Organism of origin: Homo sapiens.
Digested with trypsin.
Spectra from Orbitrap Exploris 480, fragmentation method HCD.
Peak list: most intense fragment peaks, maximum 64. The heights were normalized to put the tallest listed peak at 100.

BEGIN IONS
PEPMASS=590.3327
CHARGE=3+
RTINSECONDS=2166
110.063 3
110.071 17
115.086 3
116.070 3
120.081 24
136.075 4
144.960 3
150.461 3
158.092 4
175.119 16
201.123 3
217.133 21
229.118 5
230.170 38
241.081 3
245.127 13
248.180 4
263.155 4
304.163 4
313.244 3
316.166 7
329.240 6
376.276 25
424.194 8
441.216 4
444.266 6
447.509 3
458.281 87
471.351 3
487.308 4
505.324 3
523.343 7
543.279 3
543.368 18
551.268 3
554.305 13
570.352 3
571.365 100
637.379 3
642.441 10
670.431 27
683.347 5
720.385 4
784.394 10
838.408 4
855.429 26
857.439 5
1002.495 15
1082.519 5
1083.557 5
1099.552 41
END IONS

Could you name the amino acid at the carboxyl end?
Arginine, symbol R.

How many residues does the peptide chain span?
Residue count: 12.

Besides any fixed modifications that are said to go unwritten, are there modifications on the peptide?
Yes. To report: a TMT 6/10/11-plex tag on the N-terminus and succinylation on K1.

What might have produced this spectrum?
[TMT6plex]-K[Succinyl]LVPFATELHER (90%)

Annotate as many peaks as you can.
- 571.365: b2
- 458.281: b1
- 1099.552: y9
- 230.170: whole tag
- 670.431: b3
- 855.429: y7
- 120.081: imm F
- 217.133: int PF-CO
- 543.368: a2
- 110.071: imm H
- 175.119: y1
- 1002.495: y8
- 554.305: y4
- 245.127: int PF
- 642.441: a3
- 784.394: y6
- 424.194: y3-NH3
- 316.166: int PFA
- 1082.519: y9-NH3
- 683.347: y5
- 838.408: y7-NH3
- 441.216: y3
- 158.092: y1-NH3
- 304.163: y2